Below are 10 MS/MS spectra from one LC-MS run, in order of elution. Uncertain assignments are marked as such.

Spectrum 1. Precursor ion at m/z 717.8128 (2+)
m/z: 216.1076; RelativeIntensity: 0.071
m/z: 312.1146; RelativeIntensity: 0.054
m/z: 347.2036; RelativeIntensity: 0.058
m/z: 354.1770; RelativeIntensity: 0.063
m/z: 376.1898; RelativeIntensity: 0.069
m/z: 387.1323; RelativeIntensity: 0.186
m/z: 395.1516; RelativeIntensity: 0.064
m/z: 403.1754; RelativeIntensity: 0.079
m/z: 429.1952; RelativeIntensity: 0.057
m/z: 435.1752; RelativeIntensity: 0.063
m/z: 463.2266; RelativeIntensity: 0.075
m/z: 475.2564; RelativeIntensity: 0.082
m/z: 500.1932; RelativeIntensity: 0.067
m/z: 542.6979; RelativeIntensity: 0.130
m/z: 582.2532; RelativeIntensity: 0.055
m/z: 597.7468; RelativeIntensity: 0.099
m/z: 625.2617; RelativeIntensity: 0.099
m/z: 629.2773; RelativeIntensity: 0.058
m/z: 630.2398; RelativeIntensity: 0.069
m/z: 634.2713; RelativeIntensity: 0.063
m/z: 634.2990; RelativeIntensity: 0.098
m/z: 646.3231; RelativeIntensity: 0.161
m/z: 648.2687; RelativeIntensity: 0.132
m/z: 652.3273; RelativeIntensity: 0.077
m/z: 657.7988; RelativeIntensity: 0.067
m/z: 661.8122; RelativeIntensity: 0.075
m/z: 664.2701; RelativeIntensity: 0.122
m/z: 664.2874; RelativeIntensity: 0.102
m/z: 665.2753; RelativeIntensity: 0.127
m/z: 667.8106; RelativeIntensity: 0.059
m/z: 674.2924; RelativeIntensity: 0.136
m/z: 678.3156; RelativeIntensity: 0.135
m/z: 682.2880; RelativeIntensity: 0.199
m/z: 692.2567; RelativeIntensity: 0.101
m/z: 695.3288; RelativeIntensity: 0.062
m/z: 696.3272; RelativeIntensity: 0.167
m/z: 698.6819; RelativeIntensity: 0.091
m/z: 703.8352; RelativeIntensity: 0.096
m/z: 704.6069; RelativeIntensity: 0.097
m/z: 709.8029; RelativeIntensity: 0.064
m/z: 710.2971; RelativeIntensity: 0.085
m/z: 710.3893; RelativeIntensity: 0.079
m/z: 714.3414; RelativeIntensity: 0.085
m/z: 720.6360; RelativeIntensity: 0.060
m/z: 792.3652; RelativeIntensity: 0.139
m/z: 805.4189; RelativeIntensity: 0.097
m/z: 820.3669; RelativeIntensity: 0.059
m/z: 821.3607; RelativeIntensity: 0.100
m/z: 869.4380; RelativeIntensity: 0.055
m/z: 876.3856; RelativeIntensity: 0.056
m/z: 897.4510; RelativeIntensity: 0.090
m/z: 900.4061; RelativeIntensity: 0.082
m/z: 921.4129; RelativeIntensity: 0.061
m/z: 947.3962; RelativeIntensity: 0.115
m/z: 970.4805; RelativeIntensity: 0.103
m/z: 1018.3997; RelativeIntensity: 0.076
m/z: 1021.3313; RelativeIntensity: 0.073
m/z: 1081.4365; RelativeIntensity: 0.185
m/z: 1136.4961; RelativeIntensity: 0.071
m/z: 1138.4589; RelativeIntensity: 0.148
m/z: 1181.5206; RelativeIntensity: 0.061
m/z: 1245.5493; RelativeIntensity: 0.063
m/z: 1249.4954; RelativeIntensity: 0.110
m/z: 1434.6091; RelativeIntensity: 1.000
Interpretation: APQGC[Propionamide]SGVDEC[Propionamide]AR, probability 0.90
Mass error: +5.8 ppm
Matched intensity: 29%
Source protein: Pre-B-cell leukemia transcription factor-interacting protein 1 (PBXIP1, Q96AQ6)
Peak labels: b4 at 354.1770 | y3-NH3 at 403.1754 | y5 at 664.2701 | y12++ at 682.2880 | y7 at 820.3669 | y9 at 1081.4365 | y10 at 1138.4589 | y11-NH3 at 1249.4954 | parent at 1434.6091

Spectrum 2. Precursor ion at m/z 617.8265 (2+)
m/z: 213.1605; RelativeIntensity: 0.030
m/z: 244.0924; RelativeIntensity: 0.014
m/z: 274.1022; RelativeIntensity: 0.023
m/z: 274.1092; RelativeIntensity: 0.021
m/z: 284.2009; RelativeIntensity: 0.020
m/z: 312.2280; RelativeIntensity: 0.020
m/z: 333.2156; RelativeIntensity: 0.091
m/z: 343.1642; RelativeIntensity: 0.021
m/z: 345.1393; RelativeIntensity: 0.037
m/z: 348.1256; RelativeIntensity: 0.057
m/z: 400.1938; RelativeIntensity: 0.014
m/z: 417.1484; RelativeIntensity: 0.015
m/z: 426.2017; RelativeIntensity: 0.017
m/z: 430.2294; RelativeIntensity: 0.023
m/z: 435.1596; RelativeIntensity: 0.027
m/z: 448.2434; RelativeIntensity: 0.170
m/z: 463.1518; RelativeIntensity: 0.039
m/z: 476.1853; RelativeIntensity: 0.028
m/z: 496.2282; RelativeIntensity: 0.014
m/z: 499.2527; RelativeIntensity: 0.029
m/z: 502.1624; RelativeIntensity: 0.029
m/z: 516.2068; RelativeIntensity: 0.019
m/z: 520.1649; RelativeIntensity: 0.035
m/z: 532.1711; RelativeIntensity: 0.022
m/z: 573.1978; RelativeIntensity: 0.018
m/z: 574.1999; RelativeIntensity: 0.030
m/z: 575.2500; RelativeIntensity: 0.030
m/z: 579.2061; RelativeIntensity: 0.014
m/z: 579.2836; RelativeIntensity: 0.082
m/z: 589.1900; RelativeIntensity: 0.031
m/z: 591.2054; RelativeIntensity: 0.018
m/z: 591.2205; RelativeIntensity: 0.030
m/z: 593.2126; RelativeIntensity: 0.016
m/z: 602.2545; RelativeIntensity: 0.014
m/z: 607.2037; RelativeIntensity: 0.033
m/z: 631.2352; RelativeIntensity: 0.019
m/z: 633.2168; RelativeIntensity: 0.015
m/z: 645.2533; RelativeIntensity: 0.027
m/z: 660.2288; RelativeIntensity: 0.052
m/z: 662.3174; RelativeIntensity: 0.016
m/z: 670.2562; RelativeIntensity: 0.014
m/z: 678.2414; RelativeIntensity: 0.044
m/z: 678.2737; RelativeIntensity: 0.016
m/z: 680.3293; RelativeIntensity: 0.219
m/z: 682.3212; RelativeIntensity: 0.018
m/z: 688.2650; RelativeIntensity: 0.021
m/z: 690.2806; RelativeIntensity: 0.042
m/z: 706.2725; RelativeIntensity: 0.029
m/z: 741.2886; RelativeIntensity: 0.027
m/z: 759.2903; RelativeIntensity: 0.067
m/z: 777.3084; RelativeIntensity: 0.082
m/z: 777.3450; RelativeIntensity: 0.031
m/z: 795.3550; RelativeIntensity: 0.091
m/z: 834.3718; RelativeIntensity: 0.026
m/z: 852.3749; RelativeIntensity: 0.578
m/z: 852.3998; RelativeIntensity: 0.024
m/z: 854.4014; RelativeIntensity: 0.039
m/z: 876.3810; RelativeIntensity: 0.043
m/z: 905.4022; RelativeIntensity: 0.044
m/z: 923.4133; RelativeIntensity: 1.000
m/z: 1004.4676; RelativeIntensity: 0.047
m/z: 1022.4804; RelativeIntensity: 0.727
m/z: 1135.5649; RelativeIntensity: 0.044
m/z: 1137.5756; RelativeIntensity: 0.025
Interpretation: VLVAGDTMDSVK, probability 0.99
Mass error: +8.9 ppm
Matched intensity: 74%
Source protein: AP-2 complex subunit alpha-2 (AP2A2, O94973)
Peak labels: b2 at 213.1605 | internal AGD at 244.0924 | internal GDT at 274.1022 | b3 at 312.2280 | y3 at 333.2156 | internal AGDT at 345.1393 | y4-H2O at 430.2294 | y4 at 448.2434 | internal DTMD at 463.1518 | y5 at 579.2836 | y6-H2O at 662.3174 | y6 at 680.3293 | y7-H2O at 777.3450 | y7 at 795.3550 | y8-H2O at 834.3718 | y8 at 852.3749 | y9-H2O at 905.4022 | y9 at 923.4133 | y10-H2O at 1004.4676 | y10 at 1022.4804 | y11 at 1135.5649

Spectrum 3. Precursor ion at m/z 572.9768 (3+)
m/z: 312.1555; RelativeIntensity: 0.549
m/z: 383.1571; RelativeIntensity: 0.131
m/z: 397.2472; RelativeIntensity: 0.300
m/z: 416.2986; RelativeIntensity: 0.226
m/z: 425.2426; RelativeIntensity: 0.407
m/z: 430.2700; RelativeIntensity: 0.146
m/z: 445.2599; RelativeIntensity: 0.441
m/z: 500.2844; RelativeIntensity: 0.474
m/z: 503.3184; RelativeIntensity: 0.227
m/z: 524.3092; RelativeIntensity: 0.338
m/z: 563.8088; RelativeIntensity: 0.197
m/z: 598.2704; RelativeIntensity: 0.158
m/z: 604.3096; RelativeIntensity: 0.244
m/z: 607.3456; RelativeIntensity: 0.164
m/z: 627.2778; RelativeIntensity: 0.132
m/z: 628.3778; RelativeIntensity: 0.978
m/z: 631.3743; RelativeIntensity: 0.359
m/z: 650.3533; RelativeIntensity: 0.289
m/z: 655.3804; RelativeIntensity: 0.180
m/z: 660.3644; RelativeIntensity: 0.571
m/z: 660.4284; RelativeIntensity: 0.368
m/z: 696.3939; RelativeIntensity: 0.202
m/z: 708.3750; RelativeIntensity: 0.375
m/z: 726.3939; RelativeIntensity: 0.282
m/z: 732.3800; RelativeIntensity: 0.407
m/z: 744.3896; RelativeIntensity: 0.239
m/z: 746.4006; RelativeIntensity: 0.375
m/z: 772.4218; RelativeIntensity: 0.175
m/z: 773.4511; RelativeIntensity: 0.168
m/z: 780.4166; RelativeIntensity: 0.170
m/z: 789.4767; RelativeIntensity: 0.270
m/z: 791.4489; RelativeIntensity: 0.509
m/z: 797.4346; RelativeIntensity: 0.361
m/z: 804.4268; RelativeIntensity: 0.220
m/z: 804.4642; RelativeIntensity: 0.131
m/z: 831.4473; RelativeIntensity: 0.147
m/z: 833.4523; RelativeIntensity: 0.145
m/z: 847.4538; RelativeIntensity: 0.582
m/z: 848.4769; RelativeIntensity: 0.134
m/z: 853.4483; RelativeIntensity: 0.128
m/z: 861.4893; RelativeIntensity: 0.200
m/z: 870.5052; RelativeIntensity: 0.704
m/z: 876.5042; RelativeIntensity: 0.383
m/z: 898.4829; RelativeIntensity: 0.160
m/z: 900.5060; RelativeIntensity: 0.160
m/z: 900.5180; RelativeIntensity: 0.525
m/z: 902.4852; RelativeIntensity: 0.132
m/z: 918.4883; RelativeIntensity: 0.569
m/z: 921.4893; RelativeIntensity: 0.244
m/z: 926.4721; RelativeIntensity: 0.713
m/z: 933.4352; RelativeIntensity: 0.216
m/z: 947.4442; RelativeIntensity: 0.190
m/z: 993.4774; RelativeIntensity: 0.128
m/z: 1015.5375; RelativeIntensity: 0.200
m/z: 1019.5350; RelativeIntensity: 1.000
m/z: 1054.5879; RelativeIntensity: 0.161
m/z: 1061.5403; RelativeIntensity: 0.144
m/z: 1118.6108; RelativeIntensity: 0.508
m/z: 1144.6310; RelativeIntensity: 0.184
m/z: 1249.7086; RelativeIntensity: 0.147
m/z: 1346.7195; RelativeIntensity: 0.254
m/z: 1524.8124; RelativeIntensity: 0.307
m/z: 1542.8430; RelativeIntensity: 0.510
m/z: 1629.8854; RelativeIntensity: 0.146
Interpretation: SSPVDLVTATDQKVEK, probability 0.99
Mass error: +8.4 ppm
Matched intensity: 32%
Source protein: Inositol monophosphatase 1 (IMPA1, P29218)
Peak labels: internal PVD at 312.1555 | internal PVDL at 425.2426 | y4 at 503.3184 | internal PVDLV at 524.3092 | y11-H2O++ at 607.3456 | y5 at 631.3743 | y6 at 746.4006 | y7 at 847.4538 | y8 at 918.4883 | y9 at 1019.5350 | y10 at 1118.6108 | y12 at 1346.7195 | y14-H2O at 1524.8124 | y14 at 1542.8430 | y15 at 1629.8854

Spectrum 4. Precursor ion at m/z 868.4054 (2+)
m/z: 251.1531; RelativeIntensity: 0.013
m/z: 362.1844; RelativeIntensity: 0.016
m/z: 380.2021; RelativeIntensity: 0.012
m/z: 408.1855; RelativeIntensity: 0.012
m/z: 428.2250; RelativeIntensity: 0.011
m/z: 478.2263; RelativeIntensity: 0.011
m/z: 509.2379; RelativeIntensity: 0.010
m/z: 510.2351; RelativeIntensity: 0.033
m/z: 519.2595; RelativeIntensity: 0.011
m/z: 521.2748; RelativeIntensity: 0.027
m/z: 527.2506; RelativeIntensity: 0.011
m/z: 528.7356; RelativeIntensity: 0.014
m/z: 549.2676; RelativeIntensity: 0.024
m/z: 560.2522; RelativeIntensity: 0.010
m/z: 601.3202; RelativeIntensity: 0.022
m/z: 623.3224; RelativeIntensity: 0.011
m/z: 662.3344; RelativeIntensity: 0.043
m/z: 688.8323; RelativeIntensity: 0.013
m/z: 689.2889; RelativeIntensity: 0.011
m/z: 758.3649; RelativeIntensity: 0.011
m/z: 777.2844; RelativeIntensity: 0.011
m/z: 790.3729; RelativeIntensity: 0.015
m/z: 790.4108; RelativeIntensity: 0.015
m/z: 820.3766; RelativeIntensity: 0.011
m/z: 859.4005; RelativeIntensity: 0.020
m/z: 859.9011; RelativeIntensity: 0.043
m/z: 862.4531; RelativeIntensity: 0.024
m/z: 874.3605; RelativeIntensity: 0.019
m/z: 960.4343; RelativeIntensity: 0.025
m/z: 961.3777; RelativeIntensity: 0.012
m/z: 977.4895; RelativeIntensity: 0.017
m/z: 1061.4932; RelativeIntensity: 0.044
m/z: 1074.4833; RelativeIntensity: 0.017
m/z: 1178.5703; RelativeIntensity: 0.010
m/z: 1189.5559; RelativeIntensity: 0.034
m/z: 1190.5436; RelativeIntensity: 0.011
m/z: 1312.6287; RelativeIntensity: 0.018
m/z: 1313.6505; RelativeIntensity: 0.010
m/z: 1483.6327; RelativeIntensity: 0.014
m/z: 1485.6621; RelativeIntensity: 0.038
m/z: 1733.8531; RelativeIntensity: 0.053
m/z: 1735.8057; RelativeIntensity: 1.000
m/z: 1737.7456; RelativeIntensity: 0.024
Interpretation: HLEESYDSLSDELAK, probability 0.90
Mass error: +0.8 ppm
Matched intensity: 72%
Source protein: Kinesin heavy chain isoform 5A (KIF5A, Q12840)
Peak labels: b2 at 251.1531 | b3-H2O at 362.1844 | b4 at 509.2379 | b9-H2O++ at 528.7356 | y6 at 662.3344 | parent-H2O++ at 859.4005 | parent-NH3++ at 859.9011 | y8 at 862.4531 | b7 at 874.3605 | y9-NH3 at 960.4343 | b8 at 961.3777 | y9 at 977.4895 | b9 at 1074.4833 | y13 at 1485.6621 | parent at 1735.8057

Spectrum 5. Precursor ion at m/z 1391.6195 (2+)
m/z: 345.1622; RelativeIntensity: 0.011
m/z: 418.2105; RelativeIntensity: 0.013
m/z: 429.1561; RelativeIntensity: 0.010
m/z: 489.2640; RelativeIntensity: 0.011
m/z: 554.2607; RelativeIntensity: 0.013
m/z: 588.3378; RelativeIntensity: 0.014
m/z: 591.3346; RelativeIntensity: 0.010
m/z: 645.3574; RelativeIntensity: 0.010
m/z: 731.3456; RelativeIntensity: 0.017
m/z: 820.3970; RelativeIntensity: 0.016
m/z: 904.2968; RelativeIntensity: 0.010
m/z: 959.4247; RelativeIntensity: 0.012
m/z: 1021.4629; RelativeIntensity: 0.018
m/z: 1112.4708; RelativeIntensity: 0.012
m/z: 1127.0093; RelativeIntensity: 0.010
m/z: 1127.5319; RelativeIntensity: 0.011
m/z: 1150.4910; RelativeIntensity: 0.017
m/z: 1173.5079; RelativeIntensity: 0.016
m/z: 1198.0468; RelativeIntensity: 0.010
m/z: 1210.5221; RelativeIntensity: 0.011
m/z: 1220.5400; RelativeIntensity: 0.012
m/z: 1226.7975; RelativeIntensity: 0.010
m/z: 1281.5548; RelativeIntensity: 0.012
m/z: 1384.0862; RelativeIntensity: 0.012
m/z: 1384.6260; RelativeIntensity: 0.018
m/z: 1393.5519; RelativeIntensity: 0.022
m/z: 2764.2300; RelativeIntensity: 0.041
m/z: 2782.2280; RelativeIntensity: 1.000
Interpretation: LTC[Propionamide]AVGDGGNDVSMIQESDC[Propionamide]GVGVEGK, probability 0.90
Mass error: -0.4 ppm
Matched intensity: 82%
Source protein: Probable phospholipid-transporting ATPase IIA (ATP9A, O75110)
Peak labels: y5 at 489.2640 | y6 at 588.3378 | y7 at 645.3574 | b7 at 731.3456 | b10 at 959.4247 | y10 at 1021.4629 | y22++ at 1112.4708 | y11 at 1150.4910 | b12 at 1173.5079 | parent at 2782.2280

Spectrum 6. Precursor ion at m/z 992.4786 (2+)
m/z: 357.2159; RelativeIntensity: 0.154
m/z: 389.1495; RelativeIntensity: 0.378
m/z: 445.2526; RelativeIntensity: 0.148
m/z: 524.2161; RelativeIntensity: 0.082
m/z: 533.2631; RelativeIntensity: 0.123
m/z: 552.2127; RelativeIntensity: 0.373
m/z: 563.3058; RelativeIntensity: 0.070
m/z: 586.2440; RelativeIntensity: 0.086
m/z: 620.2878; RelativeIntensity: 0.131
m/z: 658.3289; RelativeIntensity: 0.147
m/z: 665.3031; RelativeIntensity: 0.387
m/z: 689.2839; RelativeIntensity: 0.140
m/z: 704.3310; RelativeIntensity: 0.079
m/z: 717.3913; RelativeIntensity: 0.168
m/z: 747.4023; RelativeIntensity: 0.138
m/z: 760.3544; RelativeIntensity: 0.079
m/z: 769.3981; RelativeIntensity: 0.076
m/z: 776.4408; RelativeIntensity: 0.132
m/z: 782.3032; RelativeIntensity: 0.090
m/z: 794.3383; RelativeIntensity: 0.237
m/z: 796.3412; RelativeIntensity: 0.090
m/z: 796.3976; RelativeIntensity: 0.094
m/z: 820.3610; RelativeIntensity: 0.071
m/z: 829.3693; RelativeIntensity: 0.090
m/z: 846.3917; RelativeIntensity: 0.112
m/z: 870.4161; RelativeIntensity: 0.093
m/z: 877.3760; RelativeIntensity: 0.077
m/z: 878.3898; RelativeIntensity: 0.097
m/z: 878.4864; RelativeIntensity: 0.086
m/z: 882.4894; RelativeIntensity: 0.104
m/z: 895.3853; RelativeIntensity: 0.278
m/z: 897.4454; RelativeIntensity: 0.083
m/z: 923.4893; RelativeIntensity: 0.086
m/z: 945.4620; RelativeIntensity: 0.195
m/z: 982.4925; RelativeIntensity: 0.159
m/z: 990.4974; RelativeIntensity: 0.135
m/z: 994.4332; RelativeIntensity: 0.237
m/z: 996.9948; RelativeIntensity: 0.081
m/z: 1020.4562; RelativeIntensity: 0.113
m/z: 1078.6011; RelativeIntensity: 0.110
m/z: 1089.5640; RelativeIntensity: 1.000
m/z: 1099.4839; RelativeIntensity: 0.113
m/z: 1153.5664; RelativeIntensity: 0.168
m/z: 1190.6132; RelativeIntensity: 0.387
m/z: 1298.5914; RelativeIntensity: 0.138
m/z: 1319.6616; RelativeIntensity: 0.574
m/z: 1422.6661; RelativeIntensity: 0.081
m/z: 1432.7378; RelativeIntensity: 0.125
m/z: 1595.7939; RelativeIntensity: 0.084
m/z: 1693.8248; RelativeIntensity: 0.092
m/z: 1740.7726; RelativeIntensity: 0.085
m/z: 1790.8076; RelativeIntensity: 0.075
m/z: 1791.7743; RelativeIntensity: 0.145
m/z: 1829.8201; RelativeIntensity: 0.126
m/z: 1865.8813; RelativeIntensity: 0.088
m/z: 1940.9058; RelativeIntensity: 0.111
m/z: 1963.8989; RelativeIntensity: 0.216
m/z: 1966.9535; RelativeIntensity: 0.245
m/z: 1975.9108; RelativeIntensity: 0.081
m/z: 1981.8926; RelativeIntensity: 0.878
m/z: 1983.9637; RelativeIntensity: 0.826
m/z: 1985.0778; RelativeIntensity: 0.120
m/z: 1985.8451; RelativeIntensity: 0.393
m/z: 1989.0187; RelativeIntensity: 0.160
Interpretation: C[Propionamide]DVYIETPDTGGVFIAGR, probability 0.90
Mass error: +0.9 ppm
Matched intensity: 35%
Source protein: Galactocerebrosidase (GALC, P54803)
Peak labels: b3 at 389.1495 | a4 at 524.2161 | b4 at 552.2127 | b5 at 665.3031 | y8 at 776.4408 | b6 at 794.3383 | b7-H2O at 877.3760 | b7 at 895.3853 | y11 at 1089.5640 | y12 at 1190.6132 | y13 at 1319.6616 | y14 at 1432.7378 | y15 at 1595.7939

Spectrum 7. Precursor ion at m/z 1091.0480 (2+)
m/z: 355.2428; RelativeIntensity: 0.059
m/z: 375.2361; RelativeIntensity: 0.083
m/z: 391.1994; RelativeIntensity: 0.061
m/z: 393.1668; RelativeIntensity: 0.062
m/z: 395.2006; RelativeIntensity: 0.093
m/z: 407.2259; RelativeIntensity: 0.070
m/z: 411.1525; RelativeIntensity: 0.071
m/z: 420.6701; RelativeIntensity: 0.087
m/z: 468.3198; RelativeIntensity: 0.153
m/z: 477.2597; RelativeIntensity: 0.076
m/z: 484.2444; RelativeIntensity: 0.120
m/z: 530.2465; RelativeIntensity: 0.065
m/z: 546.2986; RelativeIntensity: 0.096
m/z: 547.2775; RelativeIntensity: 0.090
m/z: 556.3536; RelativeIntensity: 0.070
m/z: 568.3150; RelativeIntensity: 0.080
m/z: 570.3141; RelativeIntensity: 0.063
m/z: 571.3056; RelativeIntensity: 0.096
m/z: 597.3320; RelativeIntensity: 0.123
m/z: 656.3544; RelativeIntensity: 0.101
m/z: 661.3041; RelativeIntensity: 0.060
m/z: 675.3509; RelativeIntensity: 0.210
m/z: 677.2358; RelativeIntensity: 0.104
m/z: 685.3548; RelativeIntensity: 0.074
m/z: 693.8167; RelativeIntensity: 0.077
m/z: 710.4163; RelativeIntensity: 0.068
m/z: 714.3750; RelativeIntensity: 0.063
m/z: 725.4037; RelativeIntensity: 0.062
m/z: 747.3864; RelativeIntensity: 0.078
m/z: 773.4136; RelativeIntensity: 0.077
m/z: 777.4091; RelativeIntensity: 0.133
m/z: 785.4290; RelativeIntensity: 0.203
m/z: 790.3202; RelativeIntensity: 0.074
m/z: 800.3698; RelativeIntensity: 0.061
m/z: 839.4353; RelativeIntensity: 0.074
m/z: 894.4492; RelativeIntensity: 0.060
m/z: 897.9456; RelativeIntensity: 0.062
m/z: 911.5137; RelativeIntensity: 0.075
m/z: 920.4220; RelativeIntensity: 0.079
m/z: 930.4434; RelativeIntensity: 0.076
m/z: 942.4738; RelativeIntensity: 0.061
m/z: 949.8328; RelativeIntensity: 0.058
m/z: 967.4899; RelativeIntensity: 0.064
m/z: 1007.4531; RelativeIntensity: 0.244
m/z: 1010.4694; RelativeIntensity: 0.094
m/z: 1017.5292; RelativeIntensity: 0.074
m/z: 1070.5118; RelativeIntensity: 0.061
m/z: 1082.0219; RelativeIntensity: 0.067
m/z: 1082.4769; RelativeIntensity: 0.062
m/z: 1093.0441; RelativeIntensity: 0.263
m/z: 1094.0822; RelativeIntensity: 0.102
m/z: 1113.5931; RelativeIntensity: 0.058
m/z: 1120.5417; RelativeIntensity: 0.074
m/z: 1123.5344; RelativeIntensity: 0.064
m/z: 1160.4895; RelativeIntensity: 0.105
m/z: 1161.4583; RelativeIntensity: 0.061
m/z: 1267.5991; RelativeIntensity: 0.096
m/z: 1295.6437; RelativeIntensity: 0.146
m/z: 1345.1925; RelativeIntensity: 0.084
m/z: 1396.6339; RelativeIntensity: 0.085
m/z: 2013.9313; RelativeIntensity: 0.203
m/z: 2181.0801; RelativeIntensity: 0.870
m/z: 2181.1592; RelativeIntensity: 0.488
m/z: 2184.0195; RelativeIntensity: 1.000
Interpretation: GLAILSETEFLSC[Propionamide]ANDASIR, probability 0.90
Mass error: +1.4 ppm
Matched intensity: 27%
Source protein: Phospholipase A-2-activating protein (PLAA, Q9Y263)
Peak labels: y3 at 375.2361 | b5 at 468.3198 | y6 at 675.3509 | b8 at 785.4290 | y8 at 920.4220 | y9 at 1007.4531 | parent-H2O++ at 1082.0219 | y10 at 1120.5417 | y11 at 1267.5991 | y12 at 1396.6339 | parent at 2181.0801

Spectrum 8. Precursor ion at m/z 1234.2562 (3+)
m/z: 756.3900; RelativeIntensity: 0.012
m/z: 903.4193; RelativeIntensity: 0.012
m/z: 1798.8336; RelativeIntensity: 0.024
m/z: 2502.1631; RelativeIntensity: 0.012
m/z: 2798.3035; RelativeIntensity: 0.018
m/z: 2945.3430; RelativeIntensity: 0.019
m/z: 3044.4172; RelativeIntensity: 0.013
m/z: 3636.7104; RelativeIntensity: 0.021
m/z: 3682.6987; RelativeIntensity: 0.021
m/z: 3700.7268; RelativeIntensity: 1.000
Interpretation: IAGTNAEVM[Oxidation]PAQWEFQIGPC[Propionamide]EGISMGDHLWVAR, probability 0.60
Peak labels: b8 at 756.3900 | b9 at 903.4193 | y16 at 1798.8336 | y21 at 2502.1631 | y24 at 2798.3035 | y25 at 2945.3430 | y26 at 3044.4172 | parent at 3700.7268

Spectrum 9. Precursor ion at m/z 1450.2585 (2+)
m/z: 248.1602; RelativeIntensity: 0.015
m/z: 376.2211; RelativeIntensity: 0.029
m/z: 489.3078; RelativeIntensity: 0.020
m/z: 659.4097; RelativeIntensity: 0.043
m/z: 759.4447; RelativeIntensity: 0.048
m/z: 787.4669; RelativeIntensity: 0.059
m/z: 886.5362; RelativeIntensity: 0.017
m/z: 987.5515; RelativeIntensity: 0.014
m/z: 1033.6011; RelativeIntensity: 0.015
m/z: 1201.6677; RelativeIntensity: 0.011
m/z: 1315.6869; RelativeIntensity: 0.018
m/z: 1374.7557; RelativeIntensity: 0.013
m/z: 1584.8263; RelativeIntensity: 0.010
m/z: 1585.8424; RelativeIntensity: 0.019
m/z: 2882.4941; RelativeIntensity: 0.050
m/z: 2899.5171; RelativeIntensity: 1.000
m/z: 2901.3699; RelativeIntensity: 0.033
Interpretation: LLGFGSALLDNVDPNPENFVGAGIIQTK, probability 0.90
Mass error: -3.5 ppm
Matched intensity: 92%
Source protein: AP-2 complex subunit alpha-1 (AP2A1, O95782)
Peak labels: y2 at 248.1602 | y3 at 376.2211 | y4 at 489.3078 | y6 at 659.4097 | b8 at 759.4447 | y8 at 787.4669 | y9 at 886.5362 | b10 at 987.5515 | y10 at 1033.6011 | b13 at 1315.6869 | y15 at 1584.8263 | y15 M+1 at 1585.8424 | parent at 2899.5171

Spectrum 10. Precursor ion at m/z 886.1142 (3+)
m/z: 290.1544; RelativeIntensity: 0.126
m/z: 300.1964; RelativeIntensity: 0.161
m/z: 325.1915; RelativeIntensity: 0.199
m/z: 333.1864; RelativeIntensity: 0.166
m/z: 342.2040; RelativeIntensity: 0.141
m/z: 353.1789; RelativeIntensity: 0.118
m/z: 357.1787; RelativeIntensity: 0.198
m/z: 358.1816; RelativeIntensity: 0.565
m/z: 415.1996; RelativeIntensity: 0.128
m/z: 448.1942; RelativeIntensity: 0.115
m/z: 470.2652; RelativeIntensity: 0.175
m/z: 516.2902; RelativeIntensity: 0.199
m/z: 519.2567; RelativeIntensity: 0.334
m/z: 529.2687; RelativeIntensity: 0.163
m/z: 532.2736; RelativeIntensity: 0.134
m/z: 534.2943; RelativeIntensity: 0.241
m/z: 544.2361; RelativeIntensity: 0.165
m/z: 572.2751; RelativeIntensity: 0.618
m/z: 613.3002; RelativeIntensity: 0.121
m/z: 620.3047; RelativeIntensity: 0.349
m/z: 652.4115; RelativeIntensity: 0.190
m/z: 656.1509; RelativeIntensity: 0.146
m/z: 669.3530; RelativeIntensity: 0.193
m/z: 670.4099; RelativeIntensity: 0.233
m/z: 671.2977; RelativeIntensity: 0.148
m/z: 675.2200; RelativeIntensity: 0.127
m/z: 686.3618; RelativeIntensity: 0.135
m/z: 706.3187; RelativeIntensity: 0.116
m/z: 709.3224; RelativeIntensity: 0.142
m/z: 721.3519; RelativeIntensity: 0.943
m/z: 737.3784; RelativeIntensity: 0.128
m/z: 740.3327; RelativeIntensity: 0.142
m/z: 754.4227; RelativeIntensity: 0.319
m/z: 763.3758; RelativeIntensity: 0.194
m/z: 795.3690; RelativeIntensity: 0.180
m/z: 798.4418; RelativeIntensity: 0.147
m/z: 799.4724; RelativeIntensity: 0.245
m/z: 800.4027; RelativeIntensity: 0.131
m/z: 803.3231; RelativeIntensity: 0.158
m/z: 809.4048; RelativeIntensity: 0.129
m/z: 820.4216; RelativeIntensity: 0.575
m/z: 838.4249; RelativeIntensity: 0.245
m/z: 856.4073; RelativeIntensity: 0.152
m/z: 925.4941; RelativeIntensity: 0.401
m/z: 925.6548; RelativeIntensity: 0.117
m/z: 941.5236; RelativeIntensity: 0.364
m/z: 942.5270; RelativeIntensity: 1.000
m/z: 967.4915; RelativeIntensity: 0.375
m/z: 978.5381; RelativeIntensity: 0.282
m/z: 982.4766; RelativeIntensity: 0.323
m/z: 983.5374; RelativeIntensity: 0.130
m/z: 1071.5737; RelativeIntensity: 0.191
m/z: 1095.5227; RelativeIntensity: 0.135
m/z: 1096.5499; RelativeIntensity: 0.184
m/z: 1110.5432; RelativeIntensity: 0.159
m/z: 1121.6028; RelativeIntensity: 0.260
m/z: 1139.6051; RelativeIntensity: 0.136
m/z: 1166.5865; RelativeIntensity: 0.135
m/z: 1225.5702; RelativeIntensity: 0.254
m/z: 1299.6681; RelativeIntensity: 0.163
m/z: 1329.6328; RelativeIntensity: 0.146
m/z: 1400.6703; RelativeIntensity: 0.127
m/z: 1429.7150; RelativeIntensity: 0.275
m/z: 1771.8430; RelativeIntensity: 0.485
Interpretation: LSSIVGLEEEAQSFAQFVTTGESAR, probability 0.90
Mass error: +6.8 ppm
Matched intensity: 26%
Source protein: Nesprin-1 (SYNE1, Q8NF91)
Peak labels: y3 at 333.1864 | y5 at 519.2567 | y6 at 620.3047 | b7-H2O at 652.4115 | b7 at 670.4099 | y7 at 721.3519 | b8 at 799.4724 | y15++ at 800.4027 | y8 at 820.4216 | y16-NH3++ at 856.4073 | y9 at 967.4915 | y11 at 1166.5865 | y13 at 1400.6703

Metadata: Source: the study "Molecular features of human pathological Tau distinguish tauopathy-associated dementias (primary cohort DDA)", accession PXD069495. Organism: Homo sapiens. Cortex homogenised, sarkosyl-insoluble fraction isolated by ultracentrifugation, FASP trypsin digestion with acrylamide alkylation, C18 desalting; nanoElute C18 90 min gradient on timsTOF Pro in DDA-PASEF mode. Recorded for this sample: material: cerebral cortex; clinical group: Alzheimer disease; extract: sarkosyl-insoluble fraction. Enzyme used for proteolysis: trypsin. Measurements were performed with timsTOF Pro as the instrument.